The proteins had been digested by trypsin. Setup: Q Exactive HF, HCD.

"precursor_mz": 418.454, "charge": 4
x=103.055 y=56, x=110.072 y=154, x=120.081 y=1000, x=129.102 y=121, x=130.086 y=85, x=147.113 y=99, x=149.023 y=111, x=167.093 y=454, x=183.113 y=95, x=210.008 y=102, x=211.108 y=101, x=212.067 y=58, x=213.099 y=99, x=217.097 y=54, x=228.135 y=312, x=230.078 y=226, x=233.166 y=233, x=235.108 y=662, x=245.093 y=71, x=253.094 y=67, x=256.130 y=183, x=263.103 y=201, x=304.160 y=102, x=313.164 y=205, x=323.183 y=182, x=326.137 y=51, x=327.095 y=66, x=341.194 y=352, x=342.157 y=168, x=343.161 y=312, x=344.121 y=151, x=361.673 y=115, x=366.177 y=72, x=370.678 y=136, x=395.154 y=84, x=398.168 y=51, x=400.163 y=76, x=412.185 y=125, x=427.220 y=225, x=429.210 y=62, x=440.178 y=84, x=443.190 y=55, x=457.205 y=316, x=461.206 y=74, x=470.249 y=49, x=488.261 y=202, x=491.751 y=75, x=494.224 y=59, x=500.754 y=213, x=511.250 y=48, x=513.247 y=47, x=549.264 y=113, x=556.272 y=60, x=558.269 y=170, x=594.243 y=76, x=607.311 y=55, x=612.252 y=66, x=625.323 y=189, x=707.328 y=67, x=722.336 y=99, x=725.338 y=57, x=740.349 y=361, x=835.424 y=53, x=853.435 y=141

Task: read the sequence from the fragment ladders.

A neutral mass of 1669.787 Da follows from the precursor at m/z 418.454 with charge 4+.

The y-ion series, read from the C-terminus, with a start of 19.018 (water plus a proton):
y1 147.113: +128.095 = K
y2 341.194: +194.081 = H(+57.02)
y3 488.261: +147.067 = F
y4 625.323: +137.062 = H
y5 740.349: +115.026 = D
y6 853.435: +113.086 = L/I
Remaining mass between the last y ion and MH+: 817.36 = residues not identified by this step

Here is the b series, read from the N-terminus and starting from a proton (1.007):
b2 228.135: +227.128 = possibly A + R, or L/I + N, or Q + V (order not shown)
b3 343.161: +115.026 = D
b4 457.205: +114.044 = N
b5 556.272: +99.067 = V

Given the precursor mass, the b ion at 556.272 and the y ion at 853.435 break bonds that are 262.09 apart: possibly D + F, or M + M (order not shown)

What the steps support is (227.128 Da)DNV(262.09 Da)LDHFH[+57.0215]K; they leave the rest open. I and L are not distinguished.

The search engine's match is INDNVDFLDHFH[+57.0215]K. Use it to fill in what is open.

- IN: calculated 227.127, observed 227.128
- DF: calculated 262.095, observed 262.09
Calculated mass 1669.785 Da; observed 1669.787 Da.

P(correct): 90%
Peaks accounted for:
110.072 → immonium H
120.081 → immonium F
129.102 → y1-H2O+
130.086 → y1-NH3+
147.113 → y1+
211.108 → b2-NH3+
228.135 → b2+
230.078 → internal-ND
235.108 → internal-DF-CO
253.094 → internal-DH
263.103 → internal-DF
313.164 → y4++
323.183 → y2-H2O+
326.137 → b3-NH3+
341.194 → y2+
342.157 → internal-FH[+57.0215]
343.161 → b3+
344.121 → internal-NDN
361.673 → y5-H2O++
366.177 → internal-LDH
370.678 → y5++
400.163 → internal-DHF
427.220 → y6++
429.210 → a4+
440.178 → b4-NH3+
443.190 → internal-NDNV
457.205 → b4+
470.249 → y3-H2O+
488.261 → y3+
491.751 → y7-H2O++
500.754 → y7++
513.247 → internal-FLDH
549.264 → y8-H2O++
556.272 → b5+
558.269 → y8++
594.243 → internal-DHFH[+57.0215]
607.311 → y4-H2O+
625.323 → y4+
722.336 → y11++
740.349 → y5+
835.424 → y6-H2O+
853.435 → y6+